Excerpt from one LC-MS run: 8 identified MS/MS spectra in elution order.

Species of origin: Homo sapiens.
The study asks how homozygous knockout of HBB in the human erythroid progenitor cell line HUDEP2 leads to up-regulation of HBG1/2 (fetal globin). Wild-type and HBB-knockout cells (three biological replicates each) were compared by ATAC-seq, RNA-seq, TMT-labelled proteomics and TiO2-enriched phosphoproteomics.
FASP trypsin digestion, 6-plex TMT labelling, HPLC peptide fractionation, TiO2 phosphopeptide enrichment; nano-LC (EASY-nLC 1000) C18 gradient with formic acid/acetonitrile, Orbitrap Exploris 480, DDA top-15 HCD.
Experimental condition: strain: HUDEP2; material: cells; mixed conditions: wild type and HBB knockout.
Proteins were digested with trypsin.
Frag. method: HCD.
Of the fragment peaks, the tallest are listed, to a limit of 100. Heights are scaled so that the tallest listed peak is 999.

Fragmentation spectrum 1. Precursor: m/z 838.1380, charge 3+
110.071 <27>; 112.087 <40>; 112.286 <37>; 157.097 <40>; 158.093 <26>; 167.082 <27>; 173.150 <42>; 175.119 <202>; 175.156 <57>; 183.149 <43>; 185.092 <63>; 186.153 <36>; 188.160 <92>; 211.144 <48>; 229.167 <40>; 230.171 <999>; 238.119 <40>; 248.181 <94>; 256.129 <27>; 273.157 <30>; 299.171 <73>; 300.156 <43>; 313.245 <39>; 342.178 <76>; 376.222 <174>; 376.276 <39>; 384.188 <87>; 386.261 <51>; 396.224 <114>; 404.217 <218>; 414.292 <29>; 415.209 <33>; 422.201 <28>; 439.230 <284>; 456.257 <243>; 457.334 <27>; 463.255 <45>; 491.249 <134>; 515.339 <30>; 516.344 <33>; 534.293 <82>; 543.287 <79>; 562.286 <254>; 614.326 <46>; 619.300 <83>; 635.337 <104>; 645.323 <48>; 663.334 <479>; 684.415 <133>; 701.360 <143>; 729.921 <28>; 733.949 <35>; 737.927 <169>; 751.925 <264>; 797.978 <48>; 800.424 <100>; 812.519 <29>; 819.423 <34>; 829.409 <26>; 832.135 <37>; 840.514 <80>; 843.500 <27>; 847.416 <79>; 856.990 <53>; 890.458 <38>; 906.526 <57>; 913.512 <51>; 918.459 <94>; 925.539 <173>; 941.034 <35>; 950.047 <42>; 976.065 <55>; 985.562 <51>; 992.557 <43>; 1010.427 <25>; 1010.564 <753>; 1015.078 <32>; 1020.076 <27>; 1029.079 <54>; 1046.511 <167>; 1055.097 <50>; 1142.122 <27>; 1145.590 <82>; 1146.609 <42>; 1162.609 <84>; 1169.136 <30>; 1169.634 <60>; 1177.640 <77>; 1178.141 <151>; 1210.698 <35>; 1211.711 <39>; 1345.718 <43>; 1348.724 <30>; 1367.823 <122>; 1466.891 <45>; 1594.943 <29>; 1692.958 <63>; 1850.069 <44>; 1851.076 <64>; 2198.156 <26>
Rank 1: [+229.1629]-C[+71.0371]SATPSAQVK[+229.1629]PIVSASPPSR (prob. 90%)
Ions assigned:
112.087 → Imm-R-NH3
157.097 → internal PS-CO
158.093 → y_1-NH3+
167.082 → internal PS-H2O
175.119 → y_1+
183.149 → internal PI-CO
185.092 → internal PS
211.144 → internal PI
230.171 → cleaved tag
238.119 → internal PSA-H2O
256.129 → internal PSA
299.171 → internal AQV
342.178 → y_3-NH3+
376.222 → a_1+
384.188 → internal PSAQ
404.217 → b_1+
439.230 → y_4-NH3+
456.257 → y_4+
457.334 → internal VK[+229.1629]
463.255 → a_2+
491.249 → b_2+
534.293 → a_3+
543.287 → y_5+
562.286 → b_3+
614.326 → y_6+
635.337 → a_4+
645.323 → b_4-H2O+
663.334 → b_4+
684.415 → y_11++
701.360 → y_7+
733.949 → y_12++
751.925 → b_10++
797.978 → y_13++
800.424 → y_8+
819.423 → a_6+
829.409 → b_6-H2O+
832.135 → precursor-H2O+++
840.514 → internal PSAQVK[+229.1629]
847.416 → b_6+
856.990 → b_12++
890.458 → a_7+
906.526 → b_13++
913.512 → y_9+
918.459 → b_7+
925.539 → y_16++
941.034 → b_14-H2O++
950.047 → b_14++
976.065 → y_17++
985.562 → b_15++
992.557 → y_10-H2O+
1010.564 → y_10+
1020.076 → b_16-H2O++
1029.079 → b_16++
1046.511 → b_8+
1055.097 → y_19++
1145.590 → b_9+
1367.823 → y_11+
1466.891 → y_12+
1594.943 → y_13+
1850.069 → y_16+
1851.076 → y_16+ M+1

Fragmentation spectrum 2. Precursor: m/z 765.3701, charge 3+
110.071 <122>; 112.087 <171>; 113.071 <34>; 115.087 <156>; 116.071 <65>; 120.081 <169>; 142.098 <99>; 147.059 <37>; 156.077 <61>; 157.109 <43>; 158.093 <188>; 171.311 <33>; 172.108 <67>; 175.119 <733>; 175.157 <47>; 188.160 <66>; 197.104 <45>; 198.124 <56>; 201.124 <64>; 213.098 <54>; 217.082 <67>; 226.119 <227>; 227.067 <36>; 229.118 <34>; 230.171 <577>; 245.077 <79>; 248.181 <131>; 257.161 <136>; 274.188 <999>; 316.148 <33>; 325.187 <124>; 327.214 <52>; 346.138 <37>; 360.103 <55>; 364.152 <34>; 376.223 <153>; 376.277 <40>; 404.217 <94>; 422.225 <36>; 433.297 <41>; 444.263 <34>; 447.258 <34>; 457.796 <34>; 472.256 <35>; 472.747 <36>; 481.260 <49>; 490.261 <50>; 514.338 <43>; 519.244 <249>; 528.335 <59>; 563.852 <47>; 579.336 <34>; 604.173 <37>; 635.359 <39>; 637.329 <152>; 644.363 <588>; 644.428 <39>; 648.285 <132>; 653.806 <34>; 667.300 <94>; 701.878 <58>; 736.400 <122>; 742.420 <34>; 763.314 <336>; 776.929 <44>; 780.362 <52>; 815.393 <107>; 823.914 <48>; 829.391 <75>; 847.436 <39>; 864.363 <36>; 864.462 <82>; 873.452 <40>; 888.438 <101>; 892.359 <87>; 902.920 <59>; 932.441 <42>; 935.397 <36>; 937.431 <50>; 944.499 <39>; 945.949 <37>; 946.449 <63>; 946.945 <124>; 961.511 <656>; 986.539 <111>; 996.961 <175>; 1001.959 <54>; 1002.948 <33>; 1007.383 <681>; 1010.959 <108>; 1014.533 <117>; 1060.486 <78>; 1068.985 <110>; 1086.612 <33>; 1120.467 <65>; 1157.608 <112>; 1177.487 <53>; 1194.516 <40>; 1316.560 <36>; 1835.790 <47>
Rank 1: [+229.1629]-C[+71.0371]DEDEDIGRPQVFSEVR (prob. 90%)
Ions assigned:
112.087 → Imm-R-NH3
120.081 → Imm-F
157.109 → y_1-H2O+
158.093 → y_1-NH3+
175.119 → y_1+
198.124 → internal PQ-CO
201.124 → internal DI-CO
217.082 → internal SE
226.119 → internal PQ
227.067 → internal DE-H2O
229.118 → internal DI
230.171 → cleaved tag
245.077 → internal DE
257.161 → y_2-NH3+
274.188 → y_2+
325.187 → internal PQV
327.214 → internal IGR
346.138 → internal FSE-H2O
360.103 → internal DED
364.152 → internal FSE
376.223 → a_1+
404.217 → b_1+
472.256 → y_4-H2O+
472.747 → y_8-NH3++
481.260 → y_8++
490.261 → y_4+
519.244 → b_2+
635.359 → y_11-H2O++
637.329 → y_5+
644.363 → y_11++
648.285 → b_3+
667.300 → b_9++
701.878 → y_12++
736.400 → y_6+
763.314 → b_4+
815.393 → y_14-NH3++
823.914 → y_14++
829.391 → b_12++
847.436 → y_7-NH3+
864.363 → a_5+
864.462 → y_7+
888.438 → y_15++
892.359 → b_5+
902.920 → b_13++
937.431 → b_14-H2O++
945.949 → y_16++
946.449 → b_14++
946.945 → b_14++ M+1
961.511 → y_8+
1001.959 → b_15-H2O++
1007.383 → b_6+
1010.959 → b_15++
1060.486 → b_16++
1120.467 → b_7+
1157.608 → y_10-NH3+
1177.487 → b_8+
1316.560 → b_9-NH3+

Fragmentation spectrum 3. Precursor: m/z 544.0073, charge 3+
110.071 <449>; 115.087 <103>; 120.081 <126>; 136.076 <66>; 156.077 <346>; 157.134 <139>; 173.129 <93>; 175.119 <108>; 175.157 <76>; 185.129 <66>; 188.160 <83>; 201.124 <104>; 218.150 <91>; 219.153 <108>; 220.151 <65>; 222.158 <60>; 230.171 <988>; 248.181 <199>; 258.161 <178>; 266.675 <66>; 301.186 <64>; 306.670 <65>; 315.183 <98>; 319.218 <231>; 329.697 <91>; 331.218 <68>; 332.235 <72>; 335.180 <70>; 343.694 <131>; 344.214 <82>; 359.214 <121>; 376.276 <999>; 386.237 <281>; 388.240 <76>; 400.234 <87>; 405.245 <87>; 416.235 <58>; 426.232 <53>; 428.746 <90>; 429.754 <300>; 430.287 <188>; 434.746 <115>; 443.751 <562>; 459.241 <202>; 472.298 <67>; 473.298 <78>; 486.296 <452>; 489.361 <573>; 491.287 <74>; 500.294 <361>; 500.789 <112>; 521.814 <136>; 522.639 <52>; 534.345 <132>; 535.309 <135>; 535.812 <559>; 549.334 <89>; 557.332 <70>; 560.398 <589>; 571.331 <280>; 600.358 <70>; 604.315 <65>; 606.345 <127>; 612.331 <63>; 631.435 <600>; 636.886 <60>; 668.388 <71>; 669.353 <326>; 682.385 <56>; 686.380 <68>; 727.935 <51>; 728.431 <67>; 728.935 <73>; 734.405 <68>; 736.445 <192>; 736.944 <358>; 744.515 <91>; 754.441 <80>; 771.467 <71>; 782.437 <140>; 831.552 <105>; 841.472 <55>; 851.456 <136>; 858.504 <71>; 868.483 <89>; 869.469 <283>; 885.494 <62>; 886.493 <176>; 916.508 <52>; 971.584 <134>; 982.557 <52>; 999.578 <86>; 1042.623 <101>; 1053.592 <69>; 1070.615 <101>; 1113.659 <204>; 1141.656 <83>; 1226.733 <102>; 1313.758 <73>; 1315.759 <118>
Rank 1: [+229.1629]-ERNGLSLAALK[+229.1629] (prob. 99%)
Ions assigned:
157.134 → internal LA-CO
173.129 → internal LS-CO
185.129 → internal LA
201.124 → internal LS
230.171 → cleaved tag
258.161 → b_2++
306.670 → b_3-NH3++
315.183 → b_3++
331.218 → a_1+
335.180 → b_4-NH3++
343.694 → b_4++
359.214 → b_1+
376.276 → y_1+
400.234 → b_5++
434.746 → b_6-H2O++
443.751 → b_6++
489.361 → y_2+
491.287 → b_7-H2O++
500.294 → b_7++
535.812 → b_8++
560.398 → y_3+
571.331 → b_9++
612.331 → b_3-NH3+
631.435 → y_4+
669.353 → b_4-NH3+
686.380 → b_4+
744.515 → y_5+
782.437 → b_5-NH3+
831.552 → y_6+
858.504 → a_6+
868.483 → b_6-H2O+
869.469 → b_6-NH3+
886.493 → b_6+
971.584 → a_7+
982.557 → b_7-NH3+
999.578 → b_7+
1042.623 → a_8+
1053.592 → b_8-NH3+
1070.615 → b_8+
1113.659 → a_9+
1141.656 → b_9+

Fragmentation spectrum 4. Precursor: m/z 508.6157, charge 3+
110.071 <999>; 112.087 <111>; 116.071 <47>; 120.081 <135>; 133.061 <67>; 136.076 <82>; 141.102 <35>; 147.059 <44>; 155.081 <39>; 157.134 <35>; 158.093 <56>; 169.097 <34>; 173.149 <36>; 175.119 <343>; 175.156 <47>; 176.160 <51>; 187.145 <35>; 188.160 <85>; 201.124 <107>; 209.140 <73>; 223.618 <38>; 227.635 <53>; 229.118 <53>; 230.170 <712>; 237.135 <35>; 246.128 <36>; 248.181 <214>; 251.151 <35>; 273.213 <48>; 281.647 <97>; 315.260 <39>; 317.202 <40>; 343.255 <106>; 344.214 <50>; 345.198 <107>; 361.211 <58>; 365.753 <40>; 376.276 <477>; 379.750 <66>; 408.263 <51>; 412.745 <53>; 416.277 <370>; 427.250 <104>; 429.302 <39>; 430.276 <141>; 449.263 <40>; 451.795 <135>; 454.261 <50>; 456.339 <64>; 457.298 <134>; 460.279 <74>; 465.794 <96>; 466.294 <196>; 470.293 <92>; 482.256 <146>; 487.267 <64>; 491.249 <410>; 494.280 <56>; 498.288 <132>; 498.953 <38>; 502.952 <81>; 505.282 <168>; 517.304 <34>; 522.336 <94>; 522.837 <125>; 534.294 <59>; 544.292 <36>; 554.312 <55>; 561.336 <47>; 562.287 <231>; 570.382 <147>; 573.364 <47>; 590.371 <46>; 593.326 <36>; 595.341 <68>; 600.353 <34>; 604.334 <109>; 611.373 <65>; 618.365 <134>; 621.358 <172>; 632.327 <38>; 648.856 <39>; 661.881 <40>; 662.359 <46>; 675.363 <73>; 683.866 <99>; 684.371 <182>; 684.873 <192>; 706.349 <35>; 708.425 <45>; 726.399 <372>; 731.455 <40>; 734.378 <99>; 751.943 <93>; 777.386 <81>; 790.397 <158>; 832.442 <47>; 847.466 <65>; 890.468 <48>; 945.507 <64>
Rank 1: [+229.1629]-M[+15.9949]NALDLNMK[+229.1629] (prob. 98%)
Ions assigned:
230.170 → cleaved tag
376.276 → y_1+
427.250 → b_2-CH4SO+
491.249 → b_2+
498.288 → b_3-CH4SO+
517.304 → y_7++
534.294 → a_3+
562.287 → b_3+
604.334 → y_3-NH3+
611.373 → b_4-CH4SO+
621.358 → y_3+
675.363 → b_4+
726.399 → b_5-CH4SO+
790.397 → b_5+
832.442 → y_5-NH3+

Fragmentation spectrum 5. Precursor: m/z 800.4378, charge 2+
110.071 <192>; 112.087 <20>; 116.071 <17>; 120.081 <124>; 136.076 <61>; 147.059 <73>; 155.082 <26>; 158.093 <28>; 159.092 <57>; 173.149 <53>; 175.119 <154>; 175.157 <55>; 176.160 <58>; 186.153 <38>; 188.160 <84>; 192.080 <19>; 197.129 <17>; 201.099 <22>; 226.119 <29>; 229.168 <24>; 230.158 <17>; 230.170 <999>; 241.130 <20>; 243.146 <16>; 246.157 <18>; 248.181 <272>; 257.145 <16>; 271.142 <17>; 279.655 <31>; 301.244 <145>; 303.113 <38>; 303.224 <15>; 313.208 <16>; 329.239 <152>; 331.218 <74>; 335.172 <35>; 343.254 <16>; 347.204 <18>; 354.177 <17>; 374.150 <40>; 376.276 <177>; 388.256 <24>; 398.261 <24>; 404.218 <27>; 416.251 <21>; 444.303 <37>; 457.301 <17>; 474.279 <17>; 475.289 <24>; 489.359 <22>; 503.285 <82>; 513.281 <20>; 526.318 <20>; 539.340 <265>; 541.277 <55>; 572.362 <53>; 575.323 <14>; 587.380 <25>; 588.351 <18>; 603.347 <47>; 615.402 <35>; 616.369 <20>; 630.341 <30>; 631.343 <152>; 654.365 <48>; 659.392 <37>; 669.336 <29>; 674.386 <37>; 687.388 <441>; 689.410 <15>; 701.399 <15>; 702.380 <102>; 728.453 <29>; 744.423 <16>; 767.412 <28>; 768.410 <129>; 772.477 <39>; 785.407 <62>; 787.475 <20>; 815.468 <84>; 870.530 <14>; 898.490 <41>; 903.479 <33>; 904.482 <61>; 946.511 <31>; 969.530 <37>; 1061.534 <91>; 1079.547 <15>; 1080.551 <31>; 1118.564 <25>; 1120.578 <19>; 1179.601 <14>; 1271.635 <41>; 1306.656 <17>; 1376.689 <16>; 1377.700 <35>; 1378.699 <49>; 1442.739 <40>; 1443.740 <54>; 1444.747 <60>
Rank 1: [+229.1629]-VC[+71.0371]QALMDYK[+229.1629] (prob. 90%)
Ions assigned:
136.076 → Imm-Y
230.170 → cleaved tag
301.244 → a_1+
329.239 → b_1+
374.150 → internal C[+71.0371]QA
376.276 → y_1+
475.289 → a_2+
503.285 → b_2+
539.340 → y_2+
603.347 → a_3+
631.343 → b_3+
654.365 → y_3+
674.386 → a_4+
702.380 → b_4+
785.407 → y_4+
787.475 → a_5+
815.468 → b_5+
898.490 → y_5+
946.511 → b_6+
969.530 → y_6+
1061.534 → b_7+
1080.551 → y_7-NH3+
1271.635 → y_8+

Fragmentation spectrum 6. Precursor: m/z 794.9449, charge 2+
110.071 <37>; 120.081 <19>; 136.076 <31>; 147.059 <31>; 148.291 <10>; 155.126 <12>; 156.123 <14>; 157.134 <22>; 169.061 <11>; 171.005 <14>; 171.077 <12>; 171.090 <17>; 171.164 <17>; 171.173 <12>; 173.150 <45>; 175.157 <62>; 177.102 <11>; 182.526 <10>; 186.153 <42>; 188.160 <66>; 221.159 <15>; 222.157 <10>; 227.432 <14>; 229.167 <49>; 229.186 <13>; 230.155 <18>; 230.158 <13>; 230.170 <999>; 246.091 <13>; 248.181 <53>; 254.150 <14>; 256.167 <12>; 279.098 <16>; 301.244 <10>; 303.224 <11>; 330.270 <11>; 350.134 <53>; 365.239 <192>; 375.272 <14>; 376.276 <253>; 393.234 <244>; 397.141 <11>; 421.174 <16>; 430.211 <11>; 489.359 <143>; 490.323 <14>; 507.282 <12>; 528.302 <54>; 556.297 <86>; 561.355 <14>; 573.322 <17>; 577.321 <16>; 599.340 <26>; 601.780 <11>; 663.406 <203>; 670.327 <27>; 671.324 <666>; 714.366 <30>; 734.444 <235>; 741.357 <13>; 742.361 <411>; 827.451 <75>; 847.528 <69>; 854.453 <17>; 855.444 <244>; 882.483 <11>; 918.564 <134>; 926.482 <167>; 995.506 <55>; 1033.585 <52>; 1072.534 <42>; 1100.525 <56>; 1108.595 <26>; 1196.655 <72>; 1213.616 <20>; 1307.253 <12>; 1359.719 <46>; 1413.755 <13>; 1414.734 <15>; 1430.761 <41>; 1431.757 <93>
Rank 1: [+229.1629]-YYDAIAC[+71.0371]LK[+229.1629] (prob. 90%)
Ions assigned:
136.076 → Imm-Y
230.170 → cleaved tag
246.091 → internal AC[+71.0371]
256.167 → internal AIA
279.098 → internal YD
350.134 → internal YDA
365.239 → a_1+
376.276 → y_1+
393.234 → b_1+
430.211 → internal AIAC[+71.0371]
489.359 → y_2+
528.302 → a_2+
556.297 → b_2+
663.406 → y_3+
671.324 → b_3+
714.366 → a_4+
734.444 → y_4+
742.361 → b_4+
827.451 → a_5+
847.528 → y_5+
855.444 → b_5+
918.564 → y_6+
926.482 → b_6+
1033.585 → y_7+
1072.534 → a_7+
1100.525 → b_7+
1196.655 → y_8+
1213.616 → b_8+

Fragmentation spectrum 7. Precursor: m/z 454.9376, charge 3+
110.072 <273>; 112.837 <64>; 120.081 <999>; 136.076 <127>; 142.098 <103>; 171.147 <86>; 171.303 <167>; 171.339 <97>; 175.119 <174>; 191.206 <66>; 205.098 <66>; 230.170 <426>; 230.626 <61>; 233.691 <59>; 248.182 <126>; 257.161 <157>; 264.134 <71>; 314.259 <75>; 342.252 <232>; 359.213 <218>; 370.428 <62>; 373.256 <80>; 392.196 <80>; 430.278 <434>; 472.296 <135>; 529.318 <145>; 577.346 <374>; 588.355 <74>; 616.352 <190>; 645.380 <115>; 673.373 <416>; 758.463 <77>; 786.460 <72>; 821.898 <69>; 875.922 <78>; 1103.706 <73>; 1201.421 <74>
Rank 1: [+229.1629]-ELGSGLFGVVR (prob. 99%)
Ions assigned:
120.081 → Imm-F
175.119 → y_1+
205.098 → internal FG
230.170 → cleaved tag
257.161 → y_2-NH3+
359.213 → b_1+
373.256 → y_3+
430.278 → y_4+
472.296 → b_2+
529.318 → b_3+
577.346 → y_5+
588.355 → a_4+
616.352 → b_4+
645.380 → a_5+
673.373 → b_5+
758.463 → a_6+
786.460 → b_6+

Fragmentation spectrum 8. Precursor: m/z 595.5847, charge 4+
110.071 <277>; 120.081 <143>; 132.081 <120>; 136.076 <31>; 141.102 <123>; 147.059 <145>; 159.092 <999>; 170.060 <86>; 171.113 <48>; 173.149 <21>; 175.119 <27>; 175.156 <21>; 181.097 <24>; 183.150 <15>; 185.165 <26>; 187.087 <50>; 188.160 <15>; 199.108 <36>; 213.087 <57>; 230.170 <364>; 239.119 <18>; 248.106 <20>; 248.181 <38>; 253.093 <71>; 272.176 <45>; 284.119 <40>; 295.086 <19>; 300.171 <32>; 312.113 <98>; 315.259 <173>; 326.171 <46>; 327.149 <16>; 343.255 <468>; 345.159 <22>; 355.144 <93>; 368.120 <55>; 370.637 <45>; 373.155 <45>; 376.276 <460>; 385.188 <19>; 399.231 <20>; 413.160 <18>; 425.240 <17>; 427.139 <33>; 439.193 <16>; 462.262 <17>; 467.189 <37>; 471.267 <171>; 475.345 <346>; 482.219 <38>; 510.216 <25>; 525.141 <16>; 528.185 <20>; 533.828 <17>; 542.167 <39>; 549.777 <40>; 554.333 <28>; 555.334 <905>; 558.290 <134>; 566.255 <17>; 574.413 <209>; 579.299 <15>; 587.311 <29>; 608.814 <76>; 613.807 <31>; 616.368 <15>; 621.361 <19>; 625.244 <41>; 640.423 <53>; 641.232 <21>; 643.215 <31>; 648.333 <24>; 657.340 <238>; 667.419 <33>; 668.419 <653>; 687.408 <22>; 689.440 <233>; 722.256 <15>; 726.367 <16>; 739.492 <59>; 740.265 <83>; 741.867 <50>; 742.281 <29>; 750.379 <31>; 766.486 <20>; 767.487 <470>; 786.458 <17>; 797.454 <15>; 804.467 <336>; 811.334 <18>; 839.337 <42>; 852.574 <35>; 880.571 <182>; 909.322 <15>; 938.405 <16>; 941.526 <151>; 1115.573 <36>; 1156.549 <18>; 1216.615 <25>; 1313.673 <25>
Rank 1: [+229.1629]-IPDIVLWPTC[+71.0371]HDDVVK[+229.1629] (prob. 90%)
Ions assigned:
110.071 → Imm-H
159.092 → Imm-W
171.113 → internal PT-CO
181.097 → internal PT-H2O
199.108 → internal PT
213.087 → internal PD
230.170 → cleaved tag
253.093 → internal HD
272.176 → internal LW-CO
284.119 → internal C[+71.0371]H-CO
300.171 → internal LW
312.113 → internal C[+71.0371]H
315.259 → a_1+
326.171 → internal PDI
343.255 → b_1+
355.144 → internal PTC[+71.0371]-H2O
368.120 → internal HDD
373.155 → internal PTC[+71.0371]
376.276 → y_1+
385.188 → internal WPT
413.160 → internal TC[+71.0371]H
425.240 → internal PDIV
427.139 → internal C[+71.0371]HD
462.262 → y_6-H2O++
467.189 → internal HDDV
471.267 → y_6++
475.345 → y_2+
510.216 → internal PTC[+71.0371]H
528.185 → internal TC[+71.0371]HD
542.167 → internal C[+71.0371]HDD
549.777 → y_7-NH3++
555.334 → b_3+
558.290 → y_7++
574.413 → y_3+
608.814 → y_8++
625.244 → internal PTC[+71.0371]HD
640.423 → a_4+
648.333 → y_9-H2O++
657.340 → y_9++
668.419 → b_4+
689.440 → y_4+
739.492 → a_5+
740.265 → internal PTC[+71.0371]HDD
741.867 → y_10-NH3++
750.379 → y_10++
767.487 → b_5+
786.458 → y_5-H2O+
804.467 → y_5+
852.574 → a_6+
880.571 → b_6+
941.526 → y_6+
1115.573 → y_7+
1216.615 → y_8+
1313.673 → y_9+